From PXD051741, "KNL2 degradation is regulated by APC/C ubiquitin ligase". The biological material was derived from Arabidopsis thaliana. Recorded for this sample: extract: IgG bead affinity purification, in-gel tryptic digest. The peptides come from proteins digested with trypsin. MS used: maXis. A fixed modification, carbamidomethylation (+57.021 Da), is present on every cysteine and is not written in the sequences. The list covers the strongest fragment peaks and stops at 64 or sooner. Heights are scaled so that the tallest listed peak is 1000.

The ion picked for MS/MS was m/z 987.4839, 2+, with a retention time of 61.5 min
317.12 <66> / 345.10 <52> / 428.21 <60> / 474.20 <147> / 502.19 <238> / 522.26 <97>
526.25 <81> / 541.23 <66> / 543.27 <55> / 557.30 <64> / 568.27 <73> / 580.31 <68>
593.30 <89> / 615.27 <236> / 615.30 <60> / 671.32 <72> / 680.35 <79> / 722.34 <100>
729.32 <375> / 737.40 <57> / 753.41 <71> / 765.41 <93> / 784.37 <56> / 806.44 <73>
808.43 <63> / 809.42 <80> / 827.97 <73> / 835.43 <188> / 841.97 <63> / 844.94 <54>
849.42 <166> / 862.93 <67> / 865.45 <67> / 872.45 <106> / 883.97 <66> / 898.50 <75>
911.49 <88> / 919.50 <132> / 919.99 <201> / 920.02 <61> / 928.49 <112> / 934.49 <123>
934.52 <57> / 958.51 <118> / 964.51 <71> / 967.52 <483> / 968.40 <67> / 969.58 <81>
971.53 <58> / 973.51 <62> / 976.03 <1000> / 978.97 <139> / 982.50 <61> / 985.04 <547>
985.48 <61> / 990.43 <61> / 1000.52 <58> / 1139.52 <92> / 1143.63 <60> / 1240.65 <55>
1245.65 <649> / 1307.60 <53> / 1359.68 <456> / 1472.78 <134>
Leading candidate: AEDWLNPDVVLEAFEAR [secure]
Theoretical neutral mass: 1972.9531 Da | Intensity explained: 36% | Observed mass: 1972.953 Da
Labelled peaks:
| m/z | ion |
|---|---|
| 474.20 | a4+ |
| 502.19 | b4+ |
| 522.26 | y4+ |
| 593.30 | y5+ |
| 615.27 | b5+ |
| 680.35 | y12++ |
| 722.34 | y6+ |
| 729.32 | b6+ |
| 835.43 | y7+ |
| 934.49 | y8+ |
| 978.97 | parent-NH3++ |
| 1139.52 | b10+ |
| 1245.65 | y11+ |
| 1359.68 | y12+ |
| 1472.78 | y13+ |